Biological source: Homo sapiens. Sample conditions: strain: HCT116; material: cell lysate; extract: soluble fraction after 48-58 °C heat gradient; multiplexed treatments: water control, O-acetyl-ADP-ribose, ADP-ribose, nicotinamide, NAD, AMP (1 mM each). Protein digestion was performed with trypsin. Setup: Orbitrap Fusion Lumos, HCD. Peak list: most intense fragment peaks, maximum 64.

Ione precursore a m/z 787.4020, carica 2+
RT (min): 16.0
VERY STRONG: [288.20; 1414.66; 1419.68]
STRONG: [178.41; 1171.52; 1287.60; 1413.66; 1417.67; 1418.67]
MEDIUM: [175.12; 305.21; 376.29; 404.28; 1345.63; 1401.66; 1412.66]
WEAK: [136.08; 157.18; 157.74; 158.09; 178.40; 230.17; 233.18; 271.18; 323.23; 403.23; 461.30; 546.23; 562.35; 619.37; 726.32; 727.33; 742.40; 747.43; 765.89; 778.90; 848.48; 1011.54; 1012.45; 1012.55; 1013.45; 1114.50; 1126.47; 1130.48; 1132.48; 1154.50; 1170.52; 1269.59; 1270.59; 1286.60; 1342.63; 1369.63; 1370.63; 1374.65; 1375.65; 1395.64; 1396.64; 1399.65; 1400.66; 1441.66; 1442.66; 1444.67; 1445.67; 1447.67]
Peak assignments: y1 +R at 175.12; y2 +L at 288.20; y3 +D at 403.23; y5 +YC[+57.0215] at 726.32; y8 +GQT at 1012.45; y10 +GT at 1170.52; b1 +[+304.2071]-V at 404.28; b2 +G at 461.30; b3 +T at 562.35; b4 +G at 619.37; b5 +Q at 747.43; b6 +T at 848.48; b7 +Y at 1011.54; b9 +C[+57.0215]D at 1286.60; y1-NH3 at 158.09; y2-NH3 at 271.18; y4-NH3 at 546.23; a1 at 376.29; imm(Y) at 136.08; tag ion at 305.21
Candidate: [+304.2071]-VGTGQTYC[+57.0215]DLR - 99%
Modifications: a TMTpro tag on the N-terminus and carbamidomethylation on C8
Error: +0.2 ppm
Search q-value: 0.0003
Protein: Signal recognition particle receptor subunit alpha (SRPRA, P08240)
Neutral mass: 1572.789 Da
Order taken from the database: none